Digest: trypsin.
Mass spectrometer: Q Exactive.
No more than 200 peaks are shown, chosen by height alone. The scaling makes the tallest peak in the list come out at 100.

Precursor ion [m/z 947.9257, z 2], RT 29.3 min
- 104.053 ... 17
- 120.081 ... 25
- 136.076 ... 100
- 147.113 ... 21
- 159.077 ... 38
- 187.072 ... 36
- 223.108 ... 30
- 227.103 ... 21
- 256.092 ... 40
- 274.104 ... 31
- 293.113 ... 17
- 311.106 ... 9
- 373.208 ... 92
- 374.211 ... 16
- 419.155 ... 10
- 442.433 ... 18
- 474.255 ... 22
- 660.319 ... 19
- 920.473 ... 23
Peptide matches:
1. DASYEYM(+15.99)VFLDATPEK [90%]
Modified residues: oxidation on M7 | Elemental formula: C85H123N17O30S | Theoretical neutral mass: 1893.8342 Da | Precursor mass error: +1.4 ppm | Matched intensity: 92% | Cleavages seen: 7 of 15 | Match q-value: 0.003 | Residues whose order the peaks leave open: D1-A2, Y4-V8, F9-L10, D11-A12, P14-E15
What each peak is:
imm Y: 136.076
y3: 373.208
b3-H2O: 256.092
a2: 159.077
b2: 187.072
b3: 274.104
imm F: 120.081
y8: 920.473
y4: 474.255
y1: 147.113
int(PE): 227.103
y6: 660.319
int(YE): 293.113
imm M: 104.053
y3 M+1: 374.211
b4-H2O: 419.155
int(YM(+15.99)): 311.106